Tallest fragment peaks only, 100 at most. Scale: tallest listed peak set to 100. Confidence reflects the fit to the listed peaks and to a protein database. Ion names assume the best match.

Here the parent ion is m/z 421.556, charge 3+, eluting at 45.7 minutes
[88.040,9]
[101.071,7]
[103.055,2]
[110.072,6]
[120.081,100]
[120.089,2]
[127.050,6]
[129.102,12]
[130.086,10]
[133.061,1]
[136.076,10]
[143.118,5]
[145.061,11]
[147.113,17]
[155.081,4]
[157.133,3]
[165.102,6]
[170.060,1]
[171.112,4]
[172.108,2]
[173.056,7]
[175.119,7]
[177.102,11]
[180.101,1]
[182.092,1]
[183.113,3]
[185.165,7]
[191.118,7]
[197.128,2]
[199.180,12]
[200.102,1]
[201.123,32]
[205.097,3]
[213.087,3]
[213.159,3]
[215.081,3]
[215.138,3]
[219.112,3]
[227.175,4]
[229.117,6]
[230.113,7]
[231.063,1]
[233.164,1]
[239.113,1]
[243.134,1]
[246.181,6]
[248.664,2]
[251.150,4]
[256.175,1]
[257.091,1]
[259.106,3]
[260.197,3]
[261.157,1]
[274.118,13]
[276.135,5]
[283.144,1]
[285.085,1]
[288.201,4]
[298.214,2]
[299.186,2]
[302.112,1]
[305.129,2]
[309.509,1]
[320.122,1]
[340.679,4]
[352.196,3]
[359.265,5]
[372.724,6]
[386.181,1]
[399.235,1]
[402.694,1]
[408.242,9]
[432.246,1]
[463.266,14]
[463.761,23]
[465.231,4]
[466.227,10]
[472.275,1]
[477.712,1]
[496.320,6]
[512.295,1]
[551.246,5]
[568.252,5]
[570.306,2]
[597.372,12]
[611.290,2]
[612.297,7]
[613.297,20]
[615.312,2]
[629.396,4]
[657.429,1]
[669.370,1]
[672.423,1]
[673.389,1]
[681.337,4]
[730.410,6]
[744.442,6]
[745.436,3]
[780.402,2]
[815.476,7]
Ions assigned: 88.040 (a(1)), 101.071 (Q immonium), 110.072 (H immonium), 120.081 (F immonium), 129.102 (y(1)-H2O), 130.086 (y(1)-NH3), 145.061 (a(2)), 147.113 (y(1)), 172.108 (internal QA-CO), 173.056 (b(2)), 177.102 (internal GF-CO), 185.165 (internal LV-CO), 191.118 (internal AF-CO), 200.102 (internal QA), 205.097 (internal GF), 213.159 (internal LV), 219.112 (internal AF), 239.113 (internal TH), 246.181 (y(2)), 248.664 (y(4)^2), 251.150 (internal HL), 276.135 (internal FQ), 299.186 (y(5)^2), 302.112 (b(3)-H2O), 320.122 (b(3)), 352.196 (internal THL), 359.265 (y(3)), 372.724 (y(6)^2), 386.181 (internal FTH), 399.235 (y(7)-H2O^2), 408.242 (y(7)^2), 463.266 (y(8)-H2O^2), 463.761 (y(8)-NH3^2), 472.275 (y(8)^2), 496.320 (y(4)), 597.372 (y(5)), 744.442 (y(6)), 815.476 (y(7))
Shortlist:
1) DGFQAFTHLVK	99%
Modifications: none | Elemental formula: C59H87N15O16 | Calculated monoisotopic mass: 1261.6455 Da | Intensity explained: 56% | Protein: Ku domain-containing protein (PSYICH_LOCUS2976, A0A9P0G8Q2) | Location: 333-343 | Taxon: Psylliodes chrysocephalus | Neutral mass: 1261.646 Da

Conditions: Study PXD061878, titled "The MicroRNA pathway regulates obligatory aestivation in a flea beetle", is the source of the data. The sample under study is from Psylliodes chrysocephalus. Digestion was done with trypsin. For these measurements the instrument was Q Exactive and fragmentation was done by HCD.